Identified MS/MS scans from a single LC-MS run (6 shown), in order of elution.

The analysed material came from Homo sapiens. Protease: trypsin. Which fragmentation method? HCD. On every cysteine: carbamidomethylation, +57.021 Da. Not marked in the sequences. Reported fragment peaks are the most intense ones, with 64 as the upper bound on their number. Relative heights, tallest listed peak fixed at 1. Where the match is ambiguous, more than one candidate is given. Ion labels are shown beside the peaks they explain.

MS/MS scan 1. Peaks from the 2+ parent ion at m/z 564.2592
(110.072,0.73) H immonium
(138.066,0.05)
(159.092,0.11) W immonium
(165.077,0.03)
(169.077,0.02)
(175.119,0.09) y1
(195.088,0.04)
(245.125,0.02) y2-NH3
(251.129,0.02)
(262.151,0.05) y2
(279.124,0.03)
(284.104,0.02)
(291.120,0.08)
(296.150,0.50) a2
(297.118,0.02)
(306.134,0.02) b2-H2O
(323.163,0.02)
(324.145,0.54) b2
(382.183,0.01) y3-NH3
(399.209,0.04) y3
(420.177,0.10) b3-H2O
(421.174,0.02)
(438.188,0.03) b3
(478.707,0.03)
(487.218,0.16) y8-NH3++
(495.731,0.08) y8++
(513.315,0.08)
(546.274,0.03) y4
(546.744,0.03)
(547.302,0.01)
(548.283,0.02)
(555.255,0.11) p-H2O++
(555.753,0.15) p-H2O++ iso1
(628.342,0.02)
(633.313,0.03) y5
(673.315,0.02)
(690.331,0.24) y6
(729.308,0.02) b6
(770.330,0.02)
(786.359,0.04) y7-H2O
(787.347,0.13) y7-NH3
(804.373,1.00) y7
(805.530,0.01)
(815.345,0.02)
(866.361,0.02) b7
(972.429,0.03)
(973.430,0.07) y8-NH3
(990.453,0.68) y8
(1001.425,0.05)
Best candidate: HWNGSFHSR
Match confidence: very strong, 99%
Modified residues: none
Error: -1.6 ppm

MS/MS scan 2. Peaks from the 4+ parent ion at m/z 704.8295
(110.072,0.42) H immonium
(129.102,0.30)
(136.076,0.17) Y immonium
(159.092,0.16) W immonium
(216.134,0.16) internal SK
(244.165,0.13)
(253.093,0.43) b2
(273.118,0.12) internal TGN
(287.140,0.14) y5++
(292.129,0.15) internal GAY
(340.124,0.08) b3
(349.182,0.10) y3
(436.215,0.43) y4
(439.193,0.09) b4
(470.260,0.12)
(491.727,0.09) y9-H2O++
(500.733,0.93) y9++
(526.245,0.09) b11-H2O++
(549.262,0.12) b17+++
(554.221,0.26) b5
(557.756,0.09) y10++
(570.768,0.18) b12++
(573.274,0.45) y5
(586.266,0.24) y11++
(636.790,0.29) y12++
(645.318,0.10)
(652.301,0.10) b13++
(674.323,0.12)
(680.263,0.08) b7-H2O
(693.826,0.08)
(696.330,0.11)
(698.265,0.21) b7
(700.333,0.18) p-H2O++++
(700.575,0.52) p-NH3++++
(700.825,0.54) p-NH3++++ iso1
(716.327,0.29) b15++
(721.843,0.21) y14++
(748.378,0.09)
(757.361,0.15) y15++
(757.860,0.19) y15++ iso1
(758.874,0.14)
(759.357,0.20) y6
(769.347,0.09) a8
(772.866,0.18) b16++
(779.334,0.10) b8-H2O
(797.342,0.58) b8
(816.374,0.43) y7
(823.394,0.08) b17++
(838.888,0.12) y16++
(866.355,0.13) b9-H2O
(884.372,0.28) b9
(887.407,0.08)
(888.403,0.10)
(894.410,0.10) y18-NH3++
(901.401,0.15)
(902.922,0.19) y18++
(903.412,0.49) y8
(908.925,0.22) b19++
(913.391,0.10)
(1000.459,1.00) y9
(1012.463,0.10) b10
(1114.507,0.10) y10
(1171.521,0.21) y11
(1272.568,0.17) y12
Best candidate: HDSVDSGVSKGAYAGITGNPSGWHSSSR
Match confidence: very strong, 99%
Modified residues: none
Error: -0.7 ppm

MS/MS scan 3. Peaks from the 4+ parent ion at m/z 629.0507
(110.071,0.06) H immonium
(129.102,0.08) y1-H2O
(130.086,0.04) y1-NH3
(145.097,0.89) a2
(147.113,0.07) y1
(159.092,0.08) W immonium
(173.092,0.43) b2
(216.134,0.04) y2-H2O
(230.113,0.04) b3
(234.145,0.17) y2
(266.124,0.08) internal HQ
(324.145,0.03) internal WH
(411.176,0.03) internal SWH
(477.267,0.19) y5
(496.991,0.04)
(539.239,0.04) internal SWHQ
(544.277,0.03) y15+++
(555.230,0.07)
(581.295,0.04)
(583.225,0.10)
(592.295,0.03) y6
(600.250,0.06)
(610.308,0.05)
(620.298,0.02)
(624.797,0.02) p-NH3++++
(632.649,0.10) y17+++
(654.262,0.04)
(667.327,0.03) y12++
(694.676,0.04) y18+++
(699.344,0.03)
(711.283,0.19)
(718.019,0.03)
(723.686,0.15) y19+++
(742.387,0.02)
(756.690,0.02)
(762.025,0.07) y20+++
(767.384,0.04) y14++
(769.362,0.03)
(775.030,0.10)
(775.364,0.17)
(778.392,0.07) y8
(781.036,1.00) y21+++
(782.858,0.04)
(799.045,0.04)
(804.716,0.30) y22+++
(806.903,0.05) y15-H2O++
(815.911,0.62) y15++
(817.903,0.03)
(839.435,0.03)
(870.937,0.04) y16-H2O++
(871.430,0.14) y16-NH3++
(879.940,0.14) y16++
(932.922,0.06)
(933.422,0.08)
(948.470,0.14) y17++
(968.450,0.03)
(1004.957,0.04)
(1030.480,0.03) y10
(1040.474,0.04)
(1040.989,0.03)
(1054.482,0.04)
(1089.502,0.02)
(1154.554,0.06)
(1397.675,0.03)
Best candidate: TAGDSWHQPSLFRHDSVDSGVSK
Match confidence: very strong, 99%
Modified residues: none
Error: +0.2 ppm

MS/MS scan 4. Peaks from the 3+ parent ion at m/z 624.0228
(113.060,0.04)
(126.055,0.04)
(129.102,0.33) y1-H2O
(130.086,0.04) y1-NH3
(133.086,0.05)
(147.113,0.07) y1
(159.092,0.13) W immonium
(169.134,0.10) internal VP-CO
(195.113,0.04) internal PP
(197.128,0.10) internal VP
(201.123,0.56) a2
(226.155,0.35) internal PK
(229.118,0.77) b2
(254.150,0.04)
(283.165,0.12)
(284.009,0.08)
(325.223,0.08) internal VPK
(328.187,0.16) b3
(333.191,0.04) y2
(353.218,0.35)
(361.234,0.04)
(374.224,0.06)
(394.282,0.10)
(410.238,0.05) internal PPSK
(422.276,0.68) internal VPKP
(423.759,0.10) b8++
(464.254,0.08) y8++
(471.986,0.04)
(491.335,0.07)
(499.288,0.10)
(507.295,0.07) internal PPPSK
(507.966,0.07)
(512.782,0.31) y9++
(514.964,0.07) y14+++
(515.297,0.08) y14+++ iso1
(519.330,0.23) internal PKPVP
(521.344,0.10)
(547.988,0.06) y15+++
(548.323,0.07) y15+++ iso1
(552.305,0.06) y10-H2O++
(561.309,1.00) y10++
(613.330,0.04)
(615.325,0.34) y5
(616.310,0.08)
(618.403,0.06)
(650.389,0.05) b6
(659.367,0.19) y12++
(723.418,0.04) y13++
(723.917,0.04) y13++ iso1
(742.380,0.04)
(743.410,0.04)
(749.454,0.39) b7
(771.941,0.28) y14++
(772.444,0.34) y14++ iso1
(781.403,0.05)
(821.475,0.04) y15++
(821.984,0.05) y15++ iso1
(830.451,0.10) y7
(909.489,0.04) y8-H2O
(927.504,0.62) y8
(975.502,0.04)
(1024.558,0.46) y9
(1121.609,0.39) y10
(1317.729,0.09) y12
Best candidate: N(+0.98)LVPKPVPPPSKPNAWK
Match confidence: very strong, 99%
Modified residues: deamidation on N1
Error: -2.5 ppm

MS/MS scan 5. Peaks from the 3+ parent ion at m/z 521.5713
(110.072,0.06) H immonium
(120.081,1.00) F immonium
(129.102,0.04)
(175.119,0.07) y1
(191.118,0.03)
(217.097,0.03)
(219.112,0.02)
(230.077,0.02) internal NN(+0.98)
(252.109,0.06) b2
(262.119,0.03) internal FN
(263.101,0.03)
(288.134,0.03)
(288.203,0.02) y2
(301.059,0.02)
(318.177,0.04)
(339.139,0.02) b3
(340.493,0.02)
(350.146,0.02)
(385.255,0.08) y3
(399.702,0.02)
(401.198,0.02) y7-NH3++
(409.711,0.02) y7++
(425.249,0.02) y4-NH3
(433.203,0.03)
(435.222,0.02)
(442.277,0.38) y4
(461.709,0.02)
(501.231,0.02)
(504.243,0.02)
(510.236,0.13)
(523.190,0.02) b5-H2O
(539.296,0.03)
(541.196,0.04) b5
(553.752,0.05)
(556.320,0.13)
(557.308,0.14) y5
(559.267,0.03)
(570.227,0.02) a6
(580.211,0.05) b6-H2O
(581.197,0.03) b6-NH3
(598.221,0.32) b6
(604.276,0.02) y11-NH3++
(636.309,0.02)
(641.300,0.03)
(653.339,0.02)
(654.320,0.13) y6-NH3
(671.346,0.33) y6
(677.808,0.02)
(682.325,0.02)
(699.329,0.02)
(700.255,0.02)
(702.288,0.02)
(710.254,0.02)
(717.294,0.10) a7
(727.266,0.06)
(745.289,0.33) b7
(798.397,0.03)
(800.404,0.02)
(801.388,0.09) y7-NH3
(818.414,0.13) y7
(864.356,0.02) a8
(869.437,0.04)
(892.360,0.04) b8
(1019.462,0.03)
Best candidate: HNSSDGFFNN(+0.98)GPLR
Match confidence: strong, 90%
Close rivals: HNSSDGFFN(+0.98)NGPLR (very weak, 10%)
These differ only in where the modification sits.
Modified residues: deamidation on N10
Error: +0.7 ppm

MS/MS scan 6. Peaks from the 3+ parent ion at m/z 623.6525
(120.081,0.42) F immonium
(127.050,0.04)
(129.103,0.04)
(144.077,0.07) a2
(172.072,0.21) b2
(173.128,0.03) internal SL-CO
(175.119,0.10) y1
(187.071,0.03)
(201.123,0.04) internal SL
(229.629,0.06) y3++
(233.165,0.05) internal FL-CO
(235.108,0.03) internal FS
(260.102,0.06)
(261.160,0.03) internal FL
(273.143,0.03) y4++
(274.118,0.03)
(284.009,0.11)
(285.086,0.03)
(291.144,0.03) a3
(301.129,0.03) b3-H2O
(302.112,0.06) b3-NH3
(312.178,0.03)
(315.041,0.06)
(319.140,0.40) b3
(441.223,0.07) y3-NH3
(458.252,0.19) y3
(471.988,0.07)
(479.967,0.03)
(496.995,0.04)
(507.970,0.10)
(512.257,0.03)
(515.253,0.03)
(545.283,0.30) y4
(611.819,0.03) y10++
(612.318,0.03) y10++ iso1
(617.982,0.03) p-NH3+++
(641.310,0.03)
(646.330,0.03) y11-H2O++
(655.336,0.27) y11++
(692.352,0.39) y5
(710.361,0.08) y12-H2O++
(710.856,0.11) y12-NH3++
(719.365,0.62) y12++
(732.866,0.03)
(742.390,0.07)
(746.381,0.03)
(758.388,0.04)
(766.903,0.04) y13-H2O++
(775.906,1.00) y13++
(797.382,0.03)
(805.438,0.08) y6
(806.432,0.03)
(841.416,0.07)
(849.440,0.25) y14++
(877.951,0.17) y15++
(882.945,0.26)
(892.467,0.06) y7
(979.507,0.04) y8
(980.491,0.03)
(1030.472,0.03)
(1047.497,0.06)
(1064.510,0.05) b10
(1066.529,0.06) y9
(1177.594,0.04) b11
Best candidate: NGFLQSRSSSLFSPWR
Match confidence: very strong, 99%
Modified residues: none
Error: +1.5 ppm